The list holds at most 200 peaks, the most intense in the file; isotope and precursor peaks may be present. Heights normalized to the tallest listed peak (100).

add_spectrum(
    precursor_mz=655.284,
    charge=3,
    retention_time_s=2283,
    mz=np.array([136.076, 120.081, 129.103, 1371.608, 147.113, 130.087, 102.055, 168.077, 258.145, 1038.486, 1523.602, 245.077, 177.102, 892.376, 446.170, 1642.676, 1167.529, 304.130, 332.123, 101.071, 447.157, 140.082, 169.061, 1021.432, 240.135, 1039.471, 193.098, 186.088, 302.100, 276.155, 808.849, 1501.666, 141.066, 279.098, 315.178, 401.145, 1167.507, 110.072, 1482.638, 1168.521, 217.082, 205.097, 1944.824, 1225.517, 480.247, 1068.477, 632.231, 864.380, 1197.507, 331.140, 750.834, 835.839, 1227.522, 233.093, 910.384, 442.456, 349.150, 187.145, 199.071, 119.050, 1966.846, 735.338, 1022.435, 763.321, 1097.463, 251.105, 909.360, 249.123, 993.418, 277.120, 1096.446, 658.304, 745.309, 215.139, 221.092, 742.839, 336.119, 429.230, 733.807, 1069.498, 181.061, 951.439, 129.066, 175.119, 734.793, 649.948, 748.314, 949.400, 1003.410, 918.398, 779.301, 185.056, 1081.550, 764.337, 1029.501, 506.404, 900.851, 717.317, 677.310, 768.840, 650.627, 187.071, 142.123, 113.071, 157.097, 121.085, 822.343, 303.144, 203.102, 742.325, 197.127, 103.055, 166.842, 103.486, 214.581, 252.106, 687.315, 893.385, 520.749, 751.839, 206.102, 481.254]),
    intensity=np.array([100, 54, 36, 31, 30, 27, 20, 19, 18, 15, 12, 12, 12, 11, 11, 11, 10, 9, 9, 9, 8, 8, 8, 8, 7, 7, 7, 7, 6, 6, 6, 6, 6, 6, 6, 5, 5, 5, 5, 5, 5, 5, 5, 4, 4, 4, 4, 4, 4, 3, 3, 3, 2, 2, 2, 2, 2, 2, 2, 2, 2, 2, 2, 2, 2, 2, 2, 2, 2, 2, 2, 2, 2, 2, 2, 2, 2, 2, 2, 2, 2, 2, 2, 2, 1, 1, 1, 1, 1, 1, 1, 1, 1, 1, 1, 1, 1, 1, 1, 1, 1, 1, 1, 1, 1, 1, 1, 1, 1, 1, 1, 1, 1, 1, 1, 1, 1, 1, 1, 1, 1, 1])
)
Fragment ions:
* 101.071 = a1
* 102.055 = immonium E
* 120.081 = immonium F
* 121.085 = immonium F isotope
* 129.103 = y1-H2O
* 130.087 = y1-NH3
* 136.076 = immonium Y
* 147.113 = y1
* 168.077 = b2-H2O
* 169.061 = b2-NH3
* 177.102 = int. GF-CO
* 186.088 = b2
* 187.071 = int. EG
* 193.098 = int. GY-CO
* 199.071 = int. ES-H2O
* 205.097 = int. GF
* 206.102 = int. GF isotope
* 217.082 = int. ES
* 221.092 = int. GY
* 245.077 = int. DE
* 249.123 = int. FE-CO
* 251.105 = int. YD-CO
* 252.106 = int. YD-CO isotope
* 258.145 = y2-H2O
* 276.155 = y2
* 277.120 = int. FE
* 279.098 = int. YD
* 302.100 = int. DEG
* 331.140 = b3-H2O
* 332.123 = b3-NH3
* 336.119 = int. GYD
* 349.150 = b3
* 446.170 = b4-H2O
* 447.157 = b4-NH3
* 480.247 = y4
* 481.254 = y4 isotope
* 632.231 = b6-H2O
* 677.310 = y12-H2O^2
* 733.807 = b13-H2O^2
* 742.325 = y13-NH3^2
* 750.834 = y13^2
* 779.301 = b7-H2O
* 835.839 = b15-H2O^2
* 900.851 = b16-NH3^2
* 909.360 = b16^2
* 918.398 = y16^2
* 951.439 = y8
* 1038.486 = y9
* 1167.529 = y10
* 1371.608 = y12
* 1482.638 = y13-H2O
* 1523.602 = b14-H2O
Peptide matches:
1. QGYDEGFESGREEGFEK | 0.99
Formula: C84H118N22O33
Calculated monoisotopic mass: 1962.8232 Da
Bonds covered: 11 of 16
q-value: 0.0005
Neutral mass: 1962.830 Da

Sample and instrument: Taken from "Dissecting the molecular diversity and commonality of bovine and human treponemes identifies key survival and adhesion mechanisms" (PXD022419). The sample: material: cell pellet. Peptides were generated by digestion with trypsin. Source instrument: Q Exactive.